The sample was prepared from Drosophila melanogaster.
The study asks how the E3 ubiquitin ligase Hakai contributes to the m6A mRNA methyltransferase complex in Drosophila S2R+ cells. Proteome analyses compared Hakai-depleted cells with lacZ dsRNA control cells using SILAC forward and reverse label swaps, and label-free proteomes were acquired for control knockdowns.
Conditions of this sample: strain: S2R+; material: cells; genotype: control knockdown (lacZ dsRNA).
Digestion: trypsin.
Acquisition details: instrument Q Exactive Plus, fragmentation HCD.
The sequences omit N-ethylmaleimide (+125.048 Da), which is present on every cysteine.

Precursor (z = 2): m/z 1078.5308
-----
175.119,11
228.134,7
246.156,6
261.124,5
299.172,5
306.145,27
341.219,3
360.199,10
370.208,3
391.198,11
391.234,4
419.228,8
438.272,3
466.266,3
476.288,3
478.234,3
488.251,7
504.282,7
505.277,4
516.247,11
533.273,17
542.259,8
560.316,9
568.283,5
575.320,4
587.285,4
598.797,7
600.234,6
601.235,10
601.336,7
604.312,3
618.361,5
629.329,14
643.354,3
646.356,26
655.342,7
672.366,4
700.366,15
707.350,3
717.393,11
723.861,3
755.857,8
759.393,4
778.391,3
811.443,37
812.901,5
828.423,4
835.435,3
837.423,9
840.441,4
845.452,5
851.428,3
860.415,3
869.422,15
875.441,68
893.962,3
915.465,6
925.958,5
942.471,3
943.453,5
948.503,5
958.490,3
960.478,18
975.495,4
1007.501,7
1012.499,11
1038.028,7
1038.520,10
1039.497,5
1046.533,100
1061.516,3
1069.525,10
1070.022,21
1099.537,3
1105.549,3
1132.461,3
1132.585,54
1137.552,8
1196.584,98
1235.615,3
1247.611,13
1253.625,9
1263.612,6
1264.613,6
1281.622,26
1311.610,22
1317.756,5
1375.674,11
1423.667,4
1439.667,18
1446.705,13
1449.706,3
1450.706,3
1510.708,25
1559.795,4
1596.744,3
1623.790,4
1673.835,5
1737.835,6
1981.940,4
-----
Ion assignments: {"y1": 175.119, "y2": 246.156, "y3": 360.199, "y5": 560.316, "y6": 707.350, "y7": 778.391, "y8": 875.441, "y9": 1012.499, "y10": 1099.537, "y11": 1196.584, "y11²⁺": 598.797, "y12": 1311.610, "y13": 1439.667, "y14": 1510.708, "y14²⁺": 755.857, "y15": 1623.790, "y16": 1737.835, "y16²⁺": 869.422, "y17²⁺": 925.958, "y18²⁺": 1007.501, "b3": 306.145, "b4": 419.228, "b5": 533.273, "b6": 646.356, "b7": 717.393, "b8": 845.452, "b9": 960.478, "b12": 1281.622, "b14": 1449.706, "b15": 1596.744, "b19": 1981.940, "y6-CH4SO": 643.354, "y8-CH4SO": 811.443, "y9-CH4SO": 948.503, "y11-CH4SO": 1132.585, "y12-CH4SO": 1247.611, "y13-CH4SO": 1375.674, "y14-CH4SO": 1446.705, "y14-CH4SO²⁺": 723.861, "y15-CH4SO": 1559.795, "y16-CH4SO": 1673.835, "y16-CH4SO²⁺": 837.423, "y16-H2O²⁺": 860.415, "y17-CH4SO²⁺": 893.962, "y18-CH4SO²⁺": 975.495, "b5-NH3": 516.247, "b6-NH3": 629.329, "b7-NH3": 700.366, "b8-NH3": 828.423, "b9-H2O": 942.471, "b9-NH3": 943.453, "b12-H2O": 1263.612, "a4": 391.234, "a5": 505.277, "a6": 618.361, "a12": 1253.625, "precursor-CH4SO²⁺": 1046.533, "precursor-H2O²⁺": 1069.525, "precursor-NH3²⁺": 1070.022, "internal LN": 228.134, "internal NLA": 299.172, "internal LNL": 341.219, "internal YLN": 391.198, "internal YLNL": 504.282, "b12-H2O 13C": 1264.613, "b14 13C": 1450.706}
Peptide: AAYLNLAQDPSHPAM[Oxidation]SLNAR
Confidence: firm, 99%
Runners-up: none found
Formula: C92H146N28O30S
Calculated mass: 2155.0480 Da
Error: -0.5 ppm
Matched intensity: 85%
Backbone bonds with an ion: 17 of 19